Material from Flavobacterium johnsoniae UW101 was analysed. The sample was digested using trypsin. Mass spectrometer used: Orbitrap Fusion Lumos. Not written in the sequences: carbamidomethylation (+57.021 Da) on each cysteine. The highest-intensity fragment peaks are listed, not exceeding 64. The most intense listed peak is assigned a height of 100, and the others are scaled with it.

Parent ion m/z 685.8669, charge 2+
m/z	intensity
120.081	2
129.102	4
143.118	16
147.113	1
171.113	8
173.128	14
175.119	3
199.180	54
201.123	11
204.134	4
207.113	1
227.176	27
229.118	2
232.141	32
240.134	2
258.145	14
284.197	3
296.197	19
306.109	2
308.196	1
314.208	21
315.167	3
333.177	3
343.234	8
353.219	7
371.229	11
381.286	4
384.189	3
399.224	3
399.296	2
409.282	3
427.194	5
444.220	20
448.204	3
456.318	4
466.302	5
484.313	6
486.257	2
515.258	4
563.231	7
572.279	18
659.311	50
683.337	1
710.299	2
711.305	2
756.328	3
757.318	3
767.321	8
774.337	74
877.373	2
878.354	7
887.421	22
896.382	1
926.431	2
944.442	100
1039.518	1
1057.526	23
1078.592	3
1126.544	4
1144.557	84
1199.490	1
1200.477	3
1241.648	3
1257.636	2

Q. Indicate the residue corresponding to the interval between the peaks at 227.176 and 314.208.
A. gap=87.032; residue=serine (S); residue mass=87.032

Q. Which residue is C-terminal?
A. R (arginine).

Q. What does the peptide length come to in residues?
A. 14 amino acid residues.

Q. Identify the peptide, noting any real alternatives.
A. LISLGIDSGAPDGR [99%]

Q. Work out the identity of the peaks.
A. 944.442 -> y10, 1144.557 -> y12, 774.337 -> y8, 199.180 -> a2, 659.311 -> y7, 232.141 -> y2, 227.176 -> b2, 1057.526 -> y11, 887.421 -> y9, 314.208 -> b3, 444.220 -> y4, 296.197 -> b3-H2O, 572.279 -> y6, 143.118 -> internal LG-CO, 258.145 -> internal SLG, 173.128 -> internal IS-CO, 371.229 -> internal ISLG, 201.123 -> internal IS, 171.113 -> internal LG, 484.313 -> b5, 466.302 -> b5-H2O, 427.194 -> y4-NH3, 456.318 -> a5, 1126.544 -> y12-H2O, 515.258 -> y5, 409.282 -> b4-H2O, 757.318 -> y8-NH3, 756.328 -> y8-H2O, 284.197 -> internal LGI, 399.224 -> internal LGID, 175.119 -> y1, 926.431 -> y10-H2O, 229.118 -> internal ID, 1257.636 -> y13, 240.134 -> internal SLG-H2O, 1039.518 -> y11-H2O